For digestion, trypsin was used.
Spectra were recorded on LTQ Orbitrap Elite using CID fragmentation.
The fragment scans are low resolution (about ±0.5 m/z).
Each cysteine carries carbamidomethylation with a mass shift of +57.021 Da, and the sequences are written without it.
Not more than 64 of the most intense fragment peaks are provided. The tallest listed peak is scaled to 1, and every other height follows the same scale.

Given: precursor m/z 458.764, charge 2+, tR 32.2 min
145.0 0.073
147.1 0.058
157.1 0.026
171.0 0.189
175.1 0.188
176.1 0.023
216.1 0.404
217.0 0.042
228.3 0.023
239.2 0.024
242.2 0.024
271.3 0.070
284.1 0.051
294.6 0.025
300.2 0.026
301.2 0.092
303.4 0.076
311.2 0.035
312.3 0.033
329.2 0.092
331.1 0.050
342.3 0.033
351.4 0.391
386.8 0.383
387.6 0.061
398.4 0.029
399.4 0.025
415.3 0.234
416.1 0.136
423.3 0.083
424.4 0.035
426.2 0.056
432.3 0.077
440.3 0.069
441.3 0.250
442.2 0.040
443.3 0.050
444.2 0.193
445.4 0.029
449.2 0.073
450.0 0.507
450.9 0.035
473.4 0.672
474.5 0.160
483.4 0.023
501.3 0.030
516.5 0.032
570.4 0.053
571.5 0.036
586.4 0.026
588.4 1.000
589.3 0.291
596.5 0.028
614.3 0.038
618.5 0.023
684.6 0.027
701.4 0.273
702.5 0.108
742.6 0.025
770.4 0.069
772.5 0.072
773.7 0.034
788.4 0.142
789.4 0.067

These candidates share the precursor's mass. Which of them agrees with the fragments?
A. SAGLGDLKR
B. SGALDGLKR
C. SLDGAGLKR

B, that is, SGALDGLKR.

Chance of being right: 99%
Peaks accounted for: y1 = 175.1, y2 = 303.4, y4 = 473.4, y5 = 588.4, y6 = 701.4, y6^2+ = 351.4, y7 = 772.5, y7^2+ = 386.8, y8^2+ = 415.3, b2 = 145.0, b3 = 216.1, b4 = 329.2, b5 = 444.2, b6 = 501.3, b7 = 614.3, y3-H2O = 398.4, y5-H2O = 570.4, b4-H2O = 311.2, b5-H2O = 426.2, a4 = 301.2, precursor-H2O^2+ = 450.0, b5 M+1 = 445.4, y4 M+1 = 474.5, y5 M+1 = 589.3, y6 M+1 = 702.5, y7 M+1 = 773.7